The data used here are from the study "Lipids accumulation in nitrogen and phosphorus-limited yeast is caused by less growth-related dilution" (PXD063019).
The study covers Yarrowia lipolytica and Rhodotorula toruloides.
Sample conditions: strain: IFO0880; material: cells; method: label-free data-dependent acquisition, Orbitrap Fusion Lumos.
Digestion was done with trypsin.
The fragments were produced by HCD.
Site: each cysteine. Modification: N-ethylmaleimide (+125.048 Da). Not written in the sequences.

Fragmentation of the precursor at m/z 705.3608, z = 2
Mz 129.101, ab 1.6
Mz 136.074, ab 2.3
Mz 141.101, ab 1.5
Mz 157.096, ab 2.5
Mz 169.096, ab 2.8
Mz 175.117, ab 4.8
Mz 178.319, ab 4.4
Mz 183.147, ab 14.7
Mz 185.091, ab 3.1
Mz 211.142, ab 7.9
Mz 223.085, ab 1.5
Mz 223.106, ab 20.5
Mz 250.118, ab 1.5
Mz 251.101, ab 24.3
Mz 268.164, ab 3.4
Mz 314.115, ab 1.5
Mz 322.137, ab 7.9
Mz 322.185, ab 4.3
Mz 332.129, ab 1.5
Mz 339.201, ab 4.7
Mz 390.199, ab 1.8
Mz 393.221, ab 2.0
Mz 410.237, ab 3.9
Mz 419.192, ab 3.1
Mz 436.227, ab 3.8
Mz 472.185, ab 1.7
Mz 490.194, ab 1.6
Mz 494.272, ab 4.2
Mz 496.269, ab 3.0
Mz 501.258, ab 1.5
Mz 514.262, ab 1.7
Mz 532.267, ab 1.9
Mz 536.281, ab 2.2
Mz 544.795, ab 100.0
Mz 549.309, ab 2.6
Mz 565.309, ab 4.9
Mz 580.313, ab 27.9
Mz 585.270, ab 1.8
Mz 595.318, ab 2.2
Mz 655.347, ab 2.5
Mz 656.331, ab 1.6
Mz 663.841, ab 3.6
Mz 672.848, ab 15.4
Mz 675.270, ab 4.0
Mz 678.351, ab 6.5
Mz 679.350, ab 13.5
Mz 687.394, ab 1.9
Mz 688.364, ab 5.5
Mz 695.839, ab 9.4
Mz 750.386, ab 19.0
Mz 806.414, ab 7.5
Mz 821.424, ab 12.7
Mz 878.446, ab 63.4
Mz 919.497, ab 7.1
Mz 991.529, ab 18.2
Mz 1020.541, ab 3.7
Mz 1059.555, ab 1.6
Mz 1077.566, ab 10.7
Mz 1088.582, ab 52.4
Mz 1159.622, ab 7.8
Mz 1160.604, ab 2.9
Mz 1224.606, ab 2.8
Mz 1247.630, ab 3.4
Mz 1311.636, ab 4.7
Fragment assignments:
175.117 y1 +R
322.185 y2 +F
393.221 y3 +A
494.272 y4 +T
565.309 y5 +A
679.350 y6 +N
750.386 y7 +A
821.424 y8 +A
878.446 y9 +G
991.529 y10 +L
496.269 y10++
1088.582 y11 +P
544.795 y11++
1159.622 y12 +A
580.313 y12++
251.101 b2 +SY
322.137 b3 +A
419.192 b4 +P
532.267 b5 +L
536.281 y11-NH3++
514.262 b5-H2O
223.106 a2
141.101 internal AP-CO
169.096 internal AP
183.147 internal PL-CO
211.142 internal PL
268.164 internal PLG
339.201 internal APLG
410.237 internal PLGAA
136.074 imm(Y)
Shortlist: {"SYAPLGAANATAFR": "99%"}
Mods: none
Monoisotopic mass: 1408.7099 Da
Precursor mass error: -2.0 ppm
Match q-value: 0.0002